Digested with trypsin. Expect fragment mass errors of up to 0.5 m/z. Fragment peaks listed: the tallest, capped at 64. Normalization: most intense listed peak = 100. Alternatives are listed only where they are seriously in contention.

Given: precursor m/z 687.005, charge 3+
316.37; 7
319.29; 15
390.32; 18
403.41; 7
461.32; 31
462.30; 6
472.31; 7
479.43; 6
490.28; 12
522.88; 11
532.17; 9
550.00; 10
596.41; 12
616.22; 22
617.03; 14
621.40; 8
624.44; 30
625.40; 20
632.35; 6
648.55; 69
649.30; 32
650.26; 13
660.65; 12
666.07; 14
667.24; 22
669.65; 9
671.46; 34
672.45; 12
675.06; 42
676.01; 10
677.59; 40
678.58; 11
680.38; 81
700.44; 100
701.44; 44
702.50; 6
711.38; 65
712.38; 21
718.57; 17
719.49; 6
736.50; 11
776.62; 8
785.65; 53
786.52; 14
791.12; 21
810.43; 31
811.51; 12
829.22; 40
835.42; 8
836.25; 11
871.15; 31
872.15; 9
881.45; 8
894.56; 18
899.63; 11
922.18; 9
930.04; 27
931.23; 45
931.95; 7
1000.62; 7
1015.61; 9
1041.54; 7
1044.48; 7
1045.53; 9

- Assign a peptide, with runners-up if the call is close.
  VVGFSPIPAM[+15.9949]SM[+15.9949]VSYAAGSR
Match probability: 99%
Lower-ranked matches: none in contention

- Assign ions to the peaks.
  y3+: 319.29
y4+: 390.32
y5+: 461.32
y6+: 624.44
y7+: 711.38
y8+: 810.43
y9++: 479.43
y10+: 1044.48
y10++: 522.88
y11++: 596.41
y13++: 680.38
y15++: 785.65
y16++: 829.22
y18++: 931.23
b4+: 403.41
b5+: 490.28
b7+: 700.44
b10+: 1015.61
b13++: 675.06
b14++: 718.57
b16++: 835.42
b17++: 871.15
b18++: 899.63
b5-H2O+: 472.31
b13-H2O++: 666.07
b15-H2O++: 791.12
b7+ isotope: 701.44
y7+ isotope: 712.38
y8+ isotope: 811.51

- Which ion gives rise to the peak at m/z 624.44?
  The peak at m/z 624.44 is the ion y6+, which here means the last 6 residues (YAAGSR), charge 1+.

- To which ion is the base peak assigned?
  mz=700.44; ion=b7+; description=the first 7 residues (VVGFSPI), charge 1+

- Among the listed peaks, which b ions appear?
  b4, b5, b7, b10, b13, b14, b16, b17 and b18.